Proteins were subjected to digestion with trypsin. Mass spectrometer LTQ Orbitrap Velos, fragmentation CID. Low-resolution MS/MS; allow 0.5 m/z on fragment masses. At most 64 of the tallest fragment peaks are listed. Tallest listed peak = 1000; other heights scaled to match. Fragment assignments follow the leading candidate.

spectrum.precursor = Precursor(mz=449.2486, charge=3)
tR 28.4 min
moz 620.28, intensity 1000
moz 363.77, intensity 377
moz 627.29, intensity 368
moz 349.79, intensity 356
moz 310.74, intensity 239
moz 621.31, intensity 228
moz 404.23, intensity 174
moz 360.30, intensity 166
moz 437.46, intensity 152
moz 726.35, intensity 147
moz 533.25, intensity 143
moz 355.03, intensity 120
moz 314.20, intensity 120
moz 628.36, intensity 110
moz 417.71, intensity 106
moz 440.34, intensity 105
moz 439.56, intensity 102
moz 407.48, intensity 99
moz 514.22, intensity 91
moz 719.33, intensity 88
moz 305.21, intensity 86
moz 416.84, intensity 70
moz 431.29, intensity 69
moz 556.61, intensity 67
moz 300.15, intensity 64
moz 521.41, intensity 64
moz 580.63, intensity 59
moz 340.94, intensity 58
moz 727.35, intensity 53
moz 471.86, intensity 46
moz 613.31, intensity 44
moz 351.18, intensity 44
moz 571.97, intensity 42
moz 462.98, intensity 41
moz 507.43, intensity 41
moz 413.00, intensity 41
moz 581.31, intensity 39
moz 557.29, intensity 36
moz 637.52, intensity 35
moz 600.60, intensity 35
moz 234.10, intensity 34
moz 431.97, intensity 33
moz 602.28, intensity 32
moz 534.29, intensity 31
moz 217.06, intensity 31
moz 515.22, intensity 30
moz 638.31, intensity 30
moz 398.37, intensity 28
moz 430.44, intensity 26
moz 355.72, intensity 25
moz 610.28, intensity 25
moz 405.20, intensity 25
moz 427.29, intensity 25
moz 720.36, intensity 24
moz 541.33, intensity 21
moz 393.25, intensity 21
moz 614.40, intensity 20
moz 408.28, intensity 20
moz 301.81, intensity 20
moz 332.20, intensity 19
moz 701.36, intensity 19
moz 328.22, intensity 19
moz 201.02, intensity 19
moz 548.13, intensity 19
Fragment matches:
234.10	y2
305.21	y3
404.23	y4
533.25	y5
620.28	y6
310.74	y6++
719.33	y7
360.30	y7++
416.84	y8++
514.22	b5
627.29	b6
726.35	b7
363.77	b7++
407.48	b8++
217.06	y2-NH3
314.20	b3 or b6++
405.20	y4 isotope
534.29	y5 isotope
621.31	y6 isotope
628.36	b6 isotope
720.36	y7 isotope
727.35	b7 isotope
Rank 1: ANKAELVSEVASK - near certain, 99%
Modified residues: none | Chemical formula: C57H100N16O21 | Backbone bonds with an ion: 7 of 12 | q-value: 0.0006